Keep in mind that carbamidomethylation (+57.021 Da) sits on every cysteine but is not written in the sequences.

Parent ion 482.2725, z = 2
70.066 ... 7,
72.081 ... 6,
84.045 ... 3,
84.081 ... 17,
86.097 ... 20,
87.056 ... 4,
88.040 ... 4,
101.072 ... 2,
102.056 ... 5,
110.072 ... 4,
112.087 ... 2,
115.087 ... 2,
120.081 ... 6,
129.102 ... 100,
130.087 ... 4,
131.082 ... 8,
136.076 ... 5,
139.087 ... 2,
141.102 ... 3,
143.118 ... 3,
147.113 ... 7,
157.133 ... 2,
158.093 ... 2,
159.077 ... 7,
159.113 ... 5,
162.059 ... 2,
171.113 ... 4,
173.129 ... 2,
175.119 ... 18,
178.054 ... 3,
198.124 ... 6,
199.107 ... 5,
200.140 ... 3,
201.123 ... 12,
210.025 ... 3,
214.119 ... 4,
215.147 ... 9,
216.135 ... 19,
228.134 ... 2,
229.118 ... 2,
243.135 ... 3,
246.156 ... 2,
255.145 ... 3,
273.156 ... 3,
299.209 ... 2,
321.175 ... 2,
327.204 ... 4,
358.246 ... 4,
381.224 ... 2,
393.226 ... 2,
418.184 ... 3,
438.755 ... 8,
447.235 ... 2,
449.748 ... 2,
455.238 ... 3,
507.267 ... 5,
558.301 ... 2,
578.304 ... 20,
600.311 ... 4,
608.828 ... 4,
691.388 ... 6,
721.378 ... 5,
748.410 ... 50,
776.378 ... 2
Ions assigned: 175.119 y1; 246.156 y2; 393.226 y3; 507.267 y4; 578.304 y5; 691.388 y6; 748.410 y7; 438.755 y8^2; 216.135 b2; 273.156 b3; 158.093 y1-NH3; 198.124 b2-H2O; 199.107 b2-NH3; 255.145 b3-H2O; 299.209 int(KGI); 84.081 immonium K-NH3; 86.097 immonium L/I; 87.056 immonium N; 112.087 immonium R-NH3; 120.081 immonium F
Best match: SKGIANFAR
Match confidence: firm
Next best: -
Formula: C42H70N14O12; Calculated mass: 962.5298 Da; Explained intensity: 43%; Bonds covered: 8 of 8; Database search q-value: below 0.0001; Protein match: YbjN domain-containing protein (Esi_0133_0037, D7FJD8); Residues: 14-22; Organism: Ectocarpus siliculosus; Precursor neutral mass: 962.530 Da; Order not shown by the fragments: none

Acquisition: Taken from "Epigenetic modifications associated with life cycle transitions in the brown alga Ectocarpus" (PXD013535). Taxon: Ectocarpus siliculosus. Sample conditions: strain: Ec32; material: histones from isolated nuclei; extract: acid-extracted histones, SDS-PAGE gel band, protease digest. The protease here was trypsin. Measured on Q Exactive HF-X (HCD).